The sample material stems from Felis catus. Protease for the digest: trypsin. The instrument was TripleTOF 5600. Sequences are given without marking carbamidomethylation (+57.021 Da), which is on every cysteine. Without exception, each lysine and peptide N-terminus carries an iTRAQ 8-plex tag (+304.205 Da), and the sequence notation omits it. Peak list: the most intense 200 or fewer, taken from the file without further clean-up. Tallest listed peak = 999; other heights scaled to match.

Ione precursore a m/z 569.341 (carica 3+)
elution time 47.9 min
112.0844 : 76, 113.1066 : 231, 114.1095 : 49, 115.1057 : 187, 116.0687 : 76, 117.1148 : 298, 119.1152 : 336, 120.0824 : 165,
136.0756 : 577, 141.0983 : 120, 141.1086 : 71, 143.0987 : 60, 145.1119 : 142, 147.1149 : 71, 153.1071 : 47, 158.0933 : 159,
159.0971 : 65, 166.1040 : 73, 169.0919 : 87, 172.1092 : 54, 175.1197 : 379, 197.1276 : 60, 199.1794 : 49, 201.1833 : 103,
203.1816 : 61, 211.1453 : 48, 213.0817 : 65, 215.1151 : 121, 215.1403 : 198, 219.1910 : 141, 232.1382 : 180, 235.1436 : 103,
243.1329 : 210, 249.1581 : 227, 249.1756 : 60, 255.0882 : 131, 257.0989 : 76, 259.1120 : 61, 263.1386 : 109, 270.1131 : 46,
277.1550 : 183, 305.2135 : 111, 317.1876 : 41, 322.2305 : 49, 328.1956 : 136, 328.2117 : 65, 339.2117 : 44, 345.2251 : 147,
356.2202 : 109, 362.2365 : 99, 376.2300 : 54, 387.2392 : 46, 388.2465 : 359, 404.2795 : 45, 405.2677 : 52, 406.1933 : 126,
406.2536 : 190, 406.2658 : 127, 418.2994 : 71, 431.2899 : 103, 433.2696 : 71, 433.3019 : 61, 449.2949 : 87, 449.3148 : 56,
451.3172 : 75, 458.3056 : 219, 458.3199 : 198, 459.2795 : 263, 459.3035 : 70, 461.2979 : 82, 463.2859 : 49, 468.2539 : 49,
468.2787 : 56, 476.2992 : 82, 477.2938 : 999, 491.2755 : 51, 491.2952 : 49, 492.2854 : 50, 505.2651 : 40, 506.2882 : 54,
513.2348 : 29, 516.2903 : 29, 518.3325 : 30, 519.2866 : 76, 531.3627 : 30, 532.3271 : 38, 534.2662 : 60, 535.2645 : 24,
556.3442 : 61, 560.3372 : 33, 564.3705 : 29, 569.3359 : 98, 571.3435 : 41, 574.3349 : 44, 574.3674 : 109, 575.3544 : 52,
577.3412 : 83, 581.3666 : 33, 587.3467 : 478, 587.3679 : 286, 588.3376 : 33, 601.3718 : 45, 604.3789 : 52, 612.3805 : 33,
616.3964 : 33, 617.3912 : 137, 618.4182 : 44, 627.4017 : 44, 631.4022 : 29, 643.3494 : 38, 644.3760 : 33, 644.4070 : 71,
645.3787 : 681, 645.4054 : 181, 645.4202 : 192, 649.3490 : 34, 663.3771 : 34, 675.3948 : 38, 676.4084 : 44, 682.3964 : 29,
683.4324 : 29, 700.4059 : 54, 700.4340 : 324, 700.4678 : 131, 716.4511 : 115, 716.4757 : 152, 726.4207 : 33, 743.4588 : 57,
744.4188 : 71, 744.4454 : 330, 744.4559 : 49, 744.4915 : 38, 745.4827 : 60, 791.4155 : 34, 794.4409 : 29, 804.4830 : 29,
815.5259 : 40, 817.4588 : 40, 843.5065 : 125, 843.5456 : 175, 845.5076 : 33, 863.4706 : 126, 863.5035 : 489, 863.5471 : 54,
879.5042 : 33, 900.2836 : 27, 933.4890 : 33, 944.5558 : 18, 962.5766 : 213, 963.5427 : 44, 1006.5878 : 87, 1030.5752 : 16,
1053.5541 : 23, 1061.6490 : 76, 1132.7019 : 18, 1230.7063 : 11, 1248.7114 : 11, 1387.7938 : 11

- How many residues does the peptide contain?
  Residue count: 13.

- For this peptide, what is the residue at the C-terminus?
  Arginine, R.

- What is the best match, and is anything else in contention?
  1) TAPAVVYIEILGR (prob. 99%)

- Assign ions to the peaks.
  113.1066 = tag reporter, 114.1095 = tag reporter, 115.1057 = tag reporter, 117.1148 = tag reporter, 119.1152 = tag reporter, 136.0756 = Y immonium, 158.0933 = y1-NH3+, 175.1197 = y1+, 215.1151 = y2-NH3+, 215.1403 = int(IE-CO), 232.1382 = y2+, 235.1436 = int(VY-CO), 243.1329 = int(IE), 249.1581 = int(YI-CO), 263.1386 = int(VY), 277.1550 = int(YI), 305.2135 = cleaved tag, 328.1956 = y3-NH3+, 345.2251 = y3+, 356.2202 = int(IEI), 406.2658 = b1+, 449.2949 = a2+, 458.3056 = y4+, 459.2795 = b2-H2O+, 477.2938 = b2+, 505.2651 = int(VYIE), 556.3442 = b3-H2O+, 587.3467 = y5+, 617.3912 = a4+, 645.3787 = b4+, 700.4340 = y6+, 744.4454 = b5+, 863.5035 = y7+, 944.5558 = y8-H2O+, 962.5766 = y8+, 1006.5878 = b7+, 1061.6490 = y9+, 1230.7063 = b9-H2O+, 1248.7114 = b9+

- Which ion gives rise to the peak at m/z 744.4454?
  You are looking at b5+ at m/z 744.4454, which corresponds to the first 5 residues (TAPAV), charge 1+.

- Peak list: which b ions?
  b1, b2, b4, b5, b7 and b9.